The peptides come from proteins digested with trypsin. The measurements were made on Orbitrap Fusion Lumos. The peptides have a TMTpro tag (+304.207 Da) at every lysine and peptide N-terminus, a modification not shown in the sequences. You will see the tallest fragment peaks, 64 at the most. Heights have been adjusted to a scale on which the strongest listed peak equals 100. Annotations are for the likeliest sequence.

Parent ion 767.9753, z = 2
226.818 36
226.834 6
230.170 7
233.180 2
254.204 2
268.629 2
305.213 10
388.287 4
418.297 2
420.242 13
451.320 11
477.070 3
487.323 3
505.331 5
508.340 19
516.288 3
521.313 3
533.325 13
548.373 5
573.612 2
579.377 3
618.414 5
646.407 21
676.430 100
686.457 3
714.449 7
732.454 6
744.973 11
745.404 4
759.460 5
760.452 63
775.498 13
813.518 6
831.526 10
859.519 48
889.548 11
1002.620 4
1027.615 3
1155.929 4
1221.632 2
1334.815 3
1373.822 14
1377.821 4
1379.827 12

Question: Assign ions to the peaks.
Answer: y1 +K = 451.320, y2 +G = 508.340, y3 +A = 579.377, y4 +P = 676.430, y5 +V = 775.498, y6 +N = 889.548, y7 +L = 1002.620, b1 +S(fo) = 420.242, b2 +L = 533.325, b3 +L = 646.407, b4 +N = 760.452, b5 +V = 859.519, b7 +PA = 1027.615, a2 = 505.331, a3 = 618.414, a4 = 732.454, a5 = 831.526, p-17^2+ = 759.460, whole tag = 305.213

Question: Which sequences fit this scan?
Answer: S(fo)LLNVPAGK - 0.90

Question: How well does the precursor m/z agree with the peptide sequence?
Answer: Calc. m/z 767.9761, error -1.0 ppm.

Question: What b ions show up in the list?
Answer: b1, b2, b3, b4, b5 and b7.